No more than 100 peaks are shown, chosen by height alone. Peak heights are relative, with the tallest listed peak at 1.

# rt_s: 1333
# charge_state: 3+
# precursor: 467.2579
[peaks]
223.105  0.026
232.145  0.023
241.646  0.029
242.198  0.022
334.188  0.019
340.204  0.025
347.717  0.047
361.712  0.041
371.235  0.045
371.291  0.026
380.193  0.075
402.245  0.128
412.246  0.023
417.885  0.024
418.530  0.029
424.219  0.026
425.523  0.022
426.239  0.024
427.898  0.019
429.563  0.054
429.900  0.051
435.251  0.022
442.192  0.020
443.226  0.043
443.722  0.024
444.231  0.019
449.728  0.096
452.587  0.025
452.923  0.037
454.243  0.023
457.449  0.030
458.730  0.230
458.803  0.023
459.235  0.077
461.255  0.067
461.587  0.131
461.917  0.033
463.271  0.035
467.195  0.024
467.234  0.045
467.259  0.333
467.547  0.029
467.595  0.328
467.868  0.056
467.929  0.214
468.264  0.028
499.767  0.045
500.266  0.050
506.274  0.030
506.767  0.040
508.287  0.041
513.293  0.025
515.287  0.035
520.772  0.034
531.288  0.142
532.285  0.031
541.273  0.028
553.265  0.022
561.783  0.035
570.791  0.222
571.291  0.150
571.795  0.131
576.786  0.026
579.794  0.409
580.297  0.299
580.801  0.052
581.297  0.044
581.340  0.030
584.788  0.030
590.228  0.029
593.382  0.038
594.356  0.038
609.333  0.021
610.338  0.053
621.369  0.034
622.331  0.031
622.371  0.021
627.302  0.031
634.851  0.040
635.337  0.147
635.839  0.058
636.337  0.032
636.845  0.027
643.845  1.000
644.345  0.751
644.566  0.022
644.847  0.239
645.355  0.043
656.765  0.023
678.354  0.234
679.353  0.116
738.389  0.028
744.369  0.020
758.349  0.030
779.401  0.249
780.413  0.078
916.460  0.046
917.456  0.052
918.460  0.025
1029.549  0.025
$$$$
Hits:
1. IKELHTFEGLGR | 0.99
Mods: none | Share of listed intensity explained: 80% | Bond coverage: 9 of 11 | Precursor neutral mass: 1398.752 Da
Explained peaks: 643.845 (y11++), 644.345 (y11++ M+1), 579.794 (y10++), 467.259 (precursor+++), 467.595 (precursor+++ M+1), 580.297 (y10++ M+1), 779.401 (y7), 644.847 (y11++ M+2), 678.354 (y6), 458.730 (y8++), 570.791 (y10-H2O++), 467.929 (precursor+++ M+2), 571.291 (y10-H2O++ M+1), 635.337 (y11-NH3++), 531.288 (y5), 461.587 (precursor-NH3+++), 571.795 (y10-H2O++ M+2), 402.245 (y4), 679.353 (y6 M+1), 449.728 (y8-H2O++), 459.235 (y8++ M+1), 380.193 (int ELH), 461.255 (precursor-H2O+++), 635.839 (y11-NH3++ M+1), 429.563 (y11+++), 580.801 (y10++ M+2), 917.456 (y8 M+1), 429.900 (y11+++ M+1), 500.266 (b8++ M+1), 916.460 (y8), 371.235 (b3), 499.767 (b8++), 361.712 (b6++), 508.287 (int KELH), 634.851 (y11-H2O++), 506.767 (y9-NH3++), 621.369 (b5), 461.917 (precursor-NH3+++ M+1), 636.337 (y11-NH3++ M+2), 506.274 (y9-H2O++), 468.264 (precursor+++ M+3), 918.460 (y8 M+2), 1029.549 (y9), 426.239 (b7-H2O++), 232.145 (y2), 435.251 (b7++), 622.371 (b5 M+1)

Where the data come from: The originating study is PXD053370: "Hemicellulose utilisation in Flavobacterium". The sample analysed here came from Flavobacterium sp. F52. Conditions of this sample: strain: DSM2064 (UW101); material: whole cells; medium: minimal A medium with glucose. Enzyme used for proteolysis: trypsin. Instrument used: Orbitrap Fusion.